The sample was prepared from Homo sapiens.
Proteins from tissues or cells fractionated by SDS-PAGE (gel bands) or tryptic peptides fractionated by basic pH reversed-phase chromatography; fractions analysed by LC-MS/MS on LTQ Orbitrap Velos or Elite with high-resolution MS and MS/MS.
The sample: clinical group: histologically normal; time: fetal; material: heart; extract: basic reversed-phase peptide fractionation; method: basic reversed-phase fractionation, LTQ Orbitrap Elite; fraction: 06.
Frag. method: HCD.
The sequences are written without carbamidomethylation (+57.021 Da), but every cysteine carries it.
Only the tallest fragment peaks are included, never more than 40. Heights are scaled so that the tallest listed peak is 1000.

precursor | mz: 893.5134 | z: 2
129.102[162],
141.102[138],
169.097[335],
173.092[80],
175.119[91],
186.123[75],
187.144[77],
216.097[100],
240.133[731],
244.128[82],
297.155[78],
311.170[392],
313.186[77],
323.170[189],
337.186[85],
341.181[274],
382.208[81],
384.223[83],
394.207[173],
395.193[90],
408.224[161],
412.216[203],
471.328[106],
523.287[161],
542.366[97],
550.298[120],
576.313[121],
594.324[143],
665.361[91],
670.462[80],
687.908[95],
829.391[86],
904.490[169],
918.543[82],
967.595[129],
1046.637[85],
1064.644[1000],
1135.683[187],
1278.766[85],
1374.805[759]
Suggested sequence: TAPAAPAAAPPAEKAPVKK
Conf.: firm, 99%
Other contenders: -
Modifications: none; Elemental formula: C81H136N22O23; Monoisotopic mass: 1785.0149 Da; Explained intensity: 82%; Precursor neutral mass: 1785.012 Da; Residues the ladder does not order: T1-A2, P3-A4, P6-A8, P11-E13, P16-K19
Ion assignments:
129.102  y1-H2O+
141.102  int(AP-CO)
169.097  int(AP)
173.092  b2+
240.133  int(APA)
311.170  int(APAA)
313.186  a4+
323.170  b4-H2O+
337.186  int(PAAP)
341.181  b4+
384.223  a5+
394.207  b5-H2O+
395.193  int(PPAE)
408.224  int(PAAPA)
412.216  b5+
471.328  y4+
523.287  int(PPAEK)
542.366  y5+
594.324  int(PPAEKA)
670.462  y6+
687.908  y14++
967.595  y9+
1046.637  y10-H2O+
1064.644  y10+
1135.683  y11+
1374.805  y14+